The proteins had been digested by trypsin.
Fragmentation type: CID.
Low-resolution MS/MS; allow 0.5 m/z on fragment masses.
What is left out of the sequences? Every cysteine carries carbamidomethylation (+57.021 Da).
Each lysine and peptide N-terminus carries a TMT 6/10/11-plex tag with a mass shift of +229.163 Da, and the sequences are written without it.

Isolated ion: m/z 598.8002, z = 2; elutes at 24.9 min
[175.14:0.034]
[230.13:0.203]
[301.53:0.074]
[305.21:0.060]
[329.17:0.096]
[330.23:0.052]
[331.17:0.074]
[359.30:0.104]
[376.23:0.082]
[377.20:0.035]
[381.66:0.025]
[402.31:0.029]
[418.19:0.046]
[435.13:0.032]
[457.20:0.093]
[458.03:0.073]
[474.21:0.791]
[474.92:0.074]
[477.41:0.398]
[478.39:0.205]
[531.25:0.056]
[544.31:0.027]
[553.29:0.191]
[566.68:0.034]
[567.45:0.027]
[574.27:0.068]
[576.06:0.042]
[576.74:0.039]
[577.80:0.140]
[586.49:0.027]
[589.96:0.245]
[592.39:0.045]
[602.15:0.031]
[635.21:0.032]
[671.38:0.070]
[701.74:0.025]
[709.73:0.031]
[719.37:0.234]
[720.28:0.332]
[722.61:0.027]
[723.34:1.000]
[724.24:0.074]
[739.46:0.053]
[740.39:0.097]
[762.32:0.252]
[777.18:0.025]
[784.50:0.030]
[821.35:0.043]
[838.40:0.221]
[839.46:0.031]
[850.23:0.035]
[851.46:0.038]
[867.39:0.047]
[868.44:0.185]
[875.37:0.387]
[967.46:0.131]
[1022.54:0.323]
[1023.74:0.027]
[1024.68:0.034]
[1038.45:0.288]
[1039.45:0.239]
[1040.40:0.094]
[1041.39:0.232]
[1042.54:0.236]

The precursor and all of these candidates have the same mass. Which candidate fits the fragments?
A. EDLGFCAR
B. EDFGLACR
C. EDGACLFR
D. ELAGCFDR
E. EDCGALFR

The peptide is EDGACLFR (C).

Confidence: high, 99%
Labelled peaks:
m/z 175.14: y1
m/z 435.13: y3
m/z 723.34: y6
m/z 838.40: y7
m/z 359.30: b1
m/z 474.21: b2
m/z 531.25: b3
m/z 602.15: b4
m/z 762.32: b5
m/z 875.37: b6
m/z 1022.54: b7
m/z 305.21: y2-NH3
m/z 418.19: y3-NH3
m/z 821.35: y7-NH3
m/z 457.20: b2-NH3
m/z 331.17: a1
m/z 574.27: a4
m/z 589.96: p-H2O^2
m/z 724.24: y6 iso1
m/z 839.46: y7 iso1